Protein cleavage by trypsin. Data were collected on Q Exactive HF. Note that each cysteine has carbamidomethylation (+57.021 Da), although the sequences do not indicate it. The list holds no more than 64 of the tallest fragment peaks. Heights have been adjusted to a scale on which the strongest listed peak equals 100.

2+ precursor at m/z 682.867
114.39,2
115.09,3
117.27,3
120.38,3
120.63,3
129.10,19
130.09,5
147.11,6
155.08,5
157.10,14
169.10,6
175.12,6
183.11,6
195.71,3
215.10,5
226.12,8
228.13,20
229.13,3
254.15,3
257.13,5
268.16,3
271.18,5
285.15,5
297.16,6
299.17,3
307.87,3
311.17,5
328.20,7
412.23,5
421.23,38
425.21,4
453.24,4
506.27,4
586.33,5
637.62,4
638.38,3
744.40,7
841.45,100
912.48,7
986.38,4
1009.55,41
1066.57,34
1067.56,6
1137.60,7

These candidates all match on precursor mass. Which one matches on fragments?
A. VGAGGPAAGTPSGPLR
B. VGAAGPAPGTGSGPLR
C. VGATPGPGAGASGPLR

Result: B, VGAAGPAPGTGSGPLR. How many b and y ions match? 5 for A, 13 for B and 4 for C.

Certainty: 0.99
Identified fragments:
- a2, 129.10
- int GP, 155.08
- b2, 157.10
- int PA, 169.10
- y1, 175.12
- int AGP, 226.12
- b3, 228.13
- int GAAG, 257.13
- int GPL, 268.16
- y2-NH3, 271.18
- int AAGP, 297.16
- b4, 299.17
- y9-H2O(2+), 412.23
- y9(2+), 421.23
- b6, 453.24
- b7-H2O, 506.27
- y6, 586.33
- y8, 744.40
- y9, 841.45
- y10, 912.48
- y11, 1009.55
- y12, 1066.57
- y13, 1137.60